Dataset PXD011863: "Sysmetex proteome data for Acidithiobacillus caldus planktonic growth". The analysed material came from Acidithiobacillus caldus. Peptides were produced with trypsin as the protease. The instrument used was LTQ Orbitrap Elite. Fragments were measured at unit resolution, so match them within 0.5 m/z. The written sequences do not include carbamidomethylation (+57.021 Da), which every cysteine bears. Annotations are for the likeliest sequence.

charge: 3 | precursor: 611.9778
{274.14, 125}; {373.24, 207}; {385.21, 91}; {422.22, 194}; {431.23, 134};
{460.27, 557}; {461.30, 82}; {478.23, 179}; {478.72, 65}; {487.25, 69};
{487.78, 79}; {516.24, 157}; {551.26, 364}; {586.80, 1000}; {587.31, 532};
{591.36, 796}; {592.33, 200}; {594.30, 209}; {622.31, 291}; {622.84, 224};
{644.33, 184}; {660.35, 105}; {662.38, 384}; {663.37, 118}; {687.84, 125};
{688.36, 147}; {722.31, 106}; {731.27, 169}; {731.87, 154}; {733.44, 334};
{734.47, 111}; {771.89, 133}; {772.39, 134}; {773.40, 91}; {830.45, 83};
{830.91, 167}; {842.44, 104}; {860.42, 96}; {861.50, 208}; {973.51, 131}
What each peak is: y2 +VR at 274.14, y3 +V at 373.24, y4 +S at 460.27, y5 +M at 591.36, y6 +A at 662.38, y7 +A at 733.44, y8 +Q at 861.50, b4 at 385.21, b5 +M at 516.24, b6 +Q at 644.33, b8 +ES at 860.42, b9 +I at 973.51, b9^2 at 487.25, b10^2 +Q at 551.26, b11^2 +A at 586.80, b12^2 +A at 622.31, b13^2 +M at 687.84, b14^2 +S at 731.27, b16^2 +VV at 830.45, b9-H2O^2 at 478.23, b14-H2O^2 at 722.31, b15-H2O^2 at 771.89, y4 isotope at 461.30, y5 isotope at 592.33, y6 isotope at 663.37, y7 isotope at 734.47
Match: LGDVMQESIQAAMSVVR
Confidence in the match: confident
Modifications: none
Precursor mass error: -0.5 ppm
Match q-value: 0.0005
From protein: Lon protease (lon, A0A1E7YVH2)
Position in protein: 640-656
Organism: Acidithiobacillus caldus
Observed mass: 1832.912 Da